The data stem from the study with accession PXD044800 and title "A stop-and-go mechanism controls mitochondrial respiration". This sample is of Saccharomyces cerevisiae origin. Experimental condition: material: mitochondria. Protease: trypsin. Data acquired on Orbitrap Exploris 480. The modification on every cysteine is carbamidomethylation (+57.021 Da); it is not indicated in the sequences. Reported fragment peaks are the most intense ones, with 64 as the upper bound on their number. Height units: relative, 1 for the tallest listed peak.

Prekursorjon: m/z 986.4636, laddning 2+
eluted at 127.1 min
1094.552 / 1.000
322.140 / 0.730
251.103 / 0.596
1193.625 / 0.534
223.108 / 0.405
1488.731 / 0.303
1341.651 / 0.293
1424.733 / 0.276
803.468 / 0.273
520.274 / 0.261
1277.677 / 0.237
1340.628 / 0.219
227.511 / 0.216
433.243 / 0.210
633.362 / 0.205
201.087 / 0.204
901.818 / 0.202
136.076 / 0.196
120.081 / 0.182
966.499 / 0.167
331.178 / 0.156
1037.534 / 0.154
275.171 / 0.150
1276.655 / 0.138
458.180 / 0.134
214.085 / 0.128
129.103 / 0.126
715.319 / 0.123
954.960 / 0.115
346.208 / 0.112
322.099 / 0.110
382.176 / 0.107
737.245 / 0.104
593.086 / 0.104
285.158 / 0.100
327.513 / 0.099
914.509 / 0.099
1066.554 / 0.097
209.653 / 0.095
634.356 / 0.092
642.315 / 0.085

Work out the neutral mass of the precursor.
Taking the proton mass 1.00728 off the m/z and then multiplying by 2 gives 1970.913 Da.

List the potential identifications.
* SYAYFM[+15.9949]VGAM[+31.9898]GLLSSAGAK | fairly high, 90%

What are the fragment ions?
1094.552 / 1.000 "y12+"
322.140 / 0.730 "b3+"
251.103 / 0.596 "b2+"
1193.625 / 0.534 "y13+"
223.108 / 0.405 "a2+"
1488.731 / 0.303 "n/a"
1341.651 / 0.293 "n/a"
1424.733 / 0.276 "n/a"
803.468 / 0.273 "y9+"
520.274 / 0.261 "y6+"
1277.677 / 0.237 "n/a"
1340.628 / 0.219 "n/a"
227.511 / 0.216 "n/a"
433.243 / 0.210 "y5+"
633.362 / 0.205 "y7+"
201.087 / 0.204 "n/a"
901.818 / 0.202 "n/a"
136.076 / 0.196 "Y immonium"
120.081 / 0.182 "F immonium"
966.499 / 0.167 "y10+"
331.178 / 0.156 "n/a"
1037.534 / 0.154 "y11+"
275.171 / 0.150 "y3+"
1276.655 / 0.138 "y14-CH4SO+"
458.180 / 0.134 "n/a"
214.085 / 0.128 "n/a"
129.103 / 0.126 "y1-H2O+"
715.319 / 0.123 "n/a"
954.960 / 0.115 "n/a"
346.208 / 0.112 "y4+"
322.099 / 0.110 "n/a"
382.176 / 0.107 "AYF internal"
737.245 / 0.104 "n/a"
593.086 / 0.104 "n/a"
285.158 / 0.100 "n/a"
327.513 / 0.099 "n/a"
914.509 / 0.099 "n/a"
1066.554 / 0.097 "n/a"
209.653 / 0.095 "n/a"
634.356 / 0.092 "n/a"
642.315 / 0.085 "n/a"

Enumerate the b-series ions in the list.
b2 and b3.

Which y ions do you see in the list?
y3, y4, y5, y6, y7, y9, y10, y11, y12 and y13.

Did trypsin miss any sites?
Missed sites: 0.